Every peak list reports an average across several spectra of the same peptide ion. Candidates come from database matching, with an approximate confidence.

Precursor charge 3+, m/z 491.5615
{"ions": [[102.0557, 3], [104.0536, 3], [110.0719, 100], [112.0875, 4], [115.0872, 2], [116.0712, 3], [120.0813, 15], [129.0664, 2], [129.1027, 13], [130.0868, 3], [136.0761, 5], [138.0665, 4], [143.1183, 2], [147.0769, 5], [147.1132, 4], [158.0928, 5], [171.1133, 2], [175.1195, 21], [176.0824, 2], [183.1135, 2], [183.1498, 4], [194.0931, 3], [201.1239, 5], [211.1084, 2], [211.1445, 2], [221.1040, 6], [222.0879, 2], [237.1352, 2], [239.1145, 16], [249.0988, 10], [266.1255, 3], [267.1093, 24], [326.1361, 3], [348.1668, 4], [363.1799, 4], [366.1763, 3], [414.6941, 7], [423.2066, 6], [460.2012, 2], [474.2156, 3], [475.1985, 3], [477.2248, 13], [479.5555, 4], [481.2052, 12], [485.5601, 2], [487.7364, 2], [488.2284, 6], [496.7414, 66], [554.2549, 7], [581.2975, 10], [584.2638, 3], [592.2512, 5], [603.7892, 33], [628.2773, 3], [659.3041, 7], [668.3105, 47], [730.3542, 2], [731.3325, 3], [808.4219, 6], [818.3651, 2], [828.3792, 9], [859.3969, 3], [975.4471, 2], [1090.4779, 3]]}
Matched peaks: {"102.0557": "Imm-E", "104.0536": "Imm-M", "110.0719": "Imm-H", "112.0875": "Imm-R-NH3", "120.0813": "Imm-F", "158.0928": "y1-NH3", "175.1195": "y1", "239.1145": "y4^2", "249.0988": "b2-H2O", "267.1093": "b2", "348.1668": "b3-H2O", "363.1799": "y3", "366.1763": "b3", "414.6941": "y7-NH3^2", "423.2066": "y7^2", "460.2012": "y4-NH3", "477.2248": "y4", "481.2052": "b4", "485.5601": "p-H2O^3", "487.7364": "y8-H2O^2", "488.2284": "y8-NH3^2", "496.7414": "y8^2", "554.2549": "y9^2", "584.2638": "b10^2", "592.2512": "y5", "603.7892": "y10^2", "628.2773": "b5", "659.3041": "y11-H2O^2", "668.3105": "y11^2", "731.3325": "y6-NH3", "828.3792": "y7-NH3", "975.4471": "y8-NH3", "1090.4779": "y9-NH3"}
Best match: HEVDFPRDNGMR
Reliability: 0.99
Elemental formula: C61H93N21O20S; Explained intensity: 80%; From protein: L-serine dehydratase 1 (sdaA, P16095); Residues whose order the peaks leave open: P6-R7

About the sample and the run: Organism(s): Escherichia coli. Fragmentation type: HCD.